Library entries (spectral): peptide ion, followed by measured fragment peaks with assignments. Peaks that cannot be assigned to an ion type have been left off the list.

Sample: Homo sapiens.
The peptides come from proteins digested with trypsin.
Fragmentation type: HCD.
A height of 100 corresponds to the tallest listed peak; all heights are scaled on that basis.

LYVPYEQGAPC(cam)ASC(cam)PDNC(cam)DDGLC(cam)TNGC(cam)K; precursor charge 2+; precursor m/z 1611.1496
136.076 (12%) [immonium Y]
233.129 (47%) [int. PY-CO]
249.160 (36%) [a2]
258.091 (6%) [int. PC(cam)]
261.124 (40%) [int. PY]
277.155 (68%) [b2]
307.144 (10%) [y2]
329.128 (13%) [int. APC(cam)]
364.165 (38%) [y3]
376.224 (5%) [b3]
390.166 (100%) [int. PYE]
478.210 (29%) [y4]
518.226 (84%) [int. PYEQ]
575.245 (22%) [int. PYEQG]
576.189 (10%) [int. PC(cam)ASC(cam)]
579.257 (38%) [y5]
646.284 (92%) [int. PYEQGA]
722.259 (11%) [y6-NH3]
739.287 (72%) [y6]
765.384 (5%) [b6]
852.372 (15%) [y7]
893.442 (5%) [b7]
894.439 (6%) [b7 isotope]
909.392 (87%) [y8]
950.461 (11%) [b8]
1003.492 (6%) [b9-H2O]
1021.497 (43%) [b9]
1024.421 (43%) [y9]
1100.893 (38%) [y19++]
1139.438 (24%) [y10]
1299.478 (24%) [y11]
1413.518 (53%) [y12]
1423.533 (31%) [y25++]
1528.538 (5%) [y13]
1608.577 (12%) [y14-NH3]
1625.603 (76%) [y14]
1785.632 (13%) [y15]
1872.662 (16%) [y16]
Assignment confidence: almost certain, 99%